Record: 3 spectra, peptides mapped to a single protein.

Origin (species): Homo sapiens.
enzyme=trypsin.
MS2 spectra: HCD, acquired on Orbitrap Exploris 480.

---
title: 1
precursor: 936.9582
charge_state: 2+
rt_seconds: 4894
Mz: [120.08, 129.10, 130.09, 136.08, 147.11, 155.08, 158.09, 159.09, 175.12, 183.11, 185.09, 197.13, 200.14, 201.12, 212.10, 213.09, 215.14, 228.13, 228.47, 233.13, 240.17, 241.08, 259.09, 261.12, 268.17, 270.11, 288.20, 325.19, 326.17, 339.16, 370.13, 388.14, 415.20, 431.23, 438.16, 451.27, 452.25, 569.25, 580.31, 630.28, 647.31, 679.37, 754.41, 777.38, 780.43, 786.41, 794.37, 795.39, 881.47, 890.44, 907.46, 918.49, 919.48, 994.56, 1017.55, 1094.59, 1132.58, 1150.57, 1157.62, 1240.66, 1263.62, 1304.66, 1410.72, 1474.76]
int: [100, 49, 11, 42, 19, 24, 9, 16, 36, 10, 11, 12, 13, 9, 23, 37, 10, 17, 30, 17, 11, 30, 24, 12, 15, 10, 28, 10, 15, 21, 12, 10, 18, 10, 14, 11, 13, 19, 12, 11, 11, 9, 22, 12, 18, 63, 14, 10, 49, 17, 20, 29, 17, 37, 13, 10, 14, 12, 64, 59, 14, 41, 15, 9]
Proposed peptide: EGDPGIM(+15.99)YLTTVELYR, 0.99
Fragment annotation: immonium Y = 136.08, y1-NH3 = 158.09, y1 = 175.12, internal PGI = 268.17, internal GDP = 270.11, internal PGIM(+15.99) = 415.20, b5-H2O = 438.16, y3 = 451.27, b6 = 569.25, y4 = 580.31, y5 = 679.37, y13-CH4SO++ = 754.41, y6 = 780.43, y13++ = 786.41, y7 = 881.47, y8 = 994.56, y9 = 1157.62, y10-CH4SO = 1240.66, y10 = 1304.66, y12 = 1474.76

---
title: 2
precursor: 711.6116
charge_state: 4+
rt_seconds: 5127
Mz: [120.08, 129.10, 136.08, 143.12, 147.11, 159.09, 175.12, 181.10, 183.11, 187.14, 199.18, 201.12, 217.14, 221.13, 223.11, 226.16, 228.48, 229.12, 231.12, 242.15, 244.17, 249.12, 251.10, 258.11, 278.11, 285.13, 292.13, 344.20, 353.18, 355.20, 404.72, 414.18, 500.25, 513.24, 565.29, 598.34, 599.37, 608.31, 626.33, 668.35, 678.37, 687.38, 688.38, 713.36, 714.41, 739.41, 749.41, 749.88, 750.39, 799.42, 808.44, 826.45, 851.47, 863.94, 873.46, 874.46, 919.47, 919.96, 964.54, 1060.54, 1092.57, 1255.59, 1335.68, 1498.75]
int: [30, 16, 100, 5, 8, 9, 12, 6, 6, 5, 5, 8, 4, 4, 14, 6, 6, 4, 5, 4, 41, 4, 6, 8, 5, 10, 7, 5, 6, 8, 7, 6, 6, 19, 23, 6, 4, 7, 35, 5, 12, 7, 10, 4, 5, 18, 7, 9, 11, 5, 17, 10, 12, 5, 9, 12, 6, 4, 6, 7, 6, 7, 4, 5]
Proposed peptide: HFEVLISYQEVYNEQIHDLLEPK, 0.99
Fragment annotation: immonium F = 120.08, y1-H2O = 129.10, immonium Y = 136.08, y1 = 147.11, internal IS-H2O = 183.11, internal IS = 201.12, internal SY-CO = 223.11, y2-H2O = 226.16, internal EV = 229.12, internal QI = 242.15, y2 = 244.17, internal SY = 251.10, internal QE = 258.11, internal YN = 278.11, b2 = 285.13, internal YQ = 292.13, y3-H2O = 355.20, b7-H2O++ = 404.72, b3 = 414.18, y12+++ = 500.25, b4 = 513.24, a5 = 598.34, y5 = 599.37, b5 = 626.33, y11++ = 668.35, y6 = 714.41, b6 = 739.41, y12++ = 749.88, y13++ = 799.42, b7-H2O = 808.44, b7 = 826.45, y7 = 851.47, y14++ = 863.94, y15-NH3++ = 919.47, y8 = 964.54, y11 = 1335.68, y12 = 1498.75

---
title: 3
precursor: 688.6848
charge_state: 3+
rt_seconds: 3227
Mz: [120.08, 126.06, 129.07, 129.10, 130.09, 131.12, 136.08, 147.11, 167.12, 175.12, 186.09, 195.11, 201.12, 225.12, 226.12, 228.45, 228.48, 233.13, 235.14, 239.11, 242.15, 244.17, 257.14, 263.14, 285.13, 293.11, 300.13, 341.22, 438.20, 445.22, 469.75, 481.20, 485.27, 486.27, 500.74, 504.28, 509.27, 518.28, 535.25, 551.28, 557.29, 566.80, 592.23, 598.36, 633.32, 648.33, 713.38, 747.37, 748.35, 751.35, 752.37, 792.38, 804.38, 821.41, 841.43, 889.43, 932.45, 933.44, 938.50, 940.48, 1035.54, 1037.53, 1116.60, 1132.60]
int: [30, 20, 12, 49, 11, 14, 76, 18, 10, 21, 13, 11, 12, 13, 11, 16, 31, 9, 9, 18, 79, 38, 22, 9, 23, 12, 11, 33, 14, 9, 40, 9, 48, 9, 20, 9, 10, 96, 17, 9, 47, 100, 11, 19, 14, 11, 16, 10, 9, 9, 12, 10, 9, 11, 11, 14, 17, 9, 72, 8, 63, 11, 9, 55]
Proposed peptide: LQVYEGGGQPPPQDLPGSPK, 0.99
Fragment annotation: y1-H2O = 129.10, y1-NH3 = 130.09, immonium Y = 136.08, y1 = 147.11, internal PP-CO = 167.12, internal GQ = 186.09, internal PP = 195.11, b2-NH3 = 225.12, internal QP = 226.12, internal VY-CO = 235.14, b2 = 242.15, y2 = 244.17, internal VY = 263.14, internal YE = 293.11, internal GGGQ = 300.13, b3 = 341.22, internal PPQD = 438.20, y9++ = 469.75, y5 = 485.27, b4-H2O = 486.27, b4 = 504.28, y10-H2O++ = 509.27, y10++ = 518.28, internal PPPQD = 535.25, y11++ = 566.80, y6 = 598.36, b5 = 633.32, y7 = 713.38, b7 = 747.37, b8 = 804.38, y8 = 841.43, b9 = 932.45, y9 = 938.50, y10 = 1035.54, y11 = 1132.60

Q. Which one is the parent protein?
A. Kinesin-like protein KIF18B (KIF18B, Q86Y91).

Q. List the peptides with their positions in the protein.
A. EGDPGIMYLTTVELYR (123-138), HFEVLISYQEVYNEQIHDLLEPK (148-170), LQVYEGGGQPPPQDLPGSPK (387-406).

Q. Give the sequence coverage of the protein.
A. Residue count: 59 covered of 852 total (7%).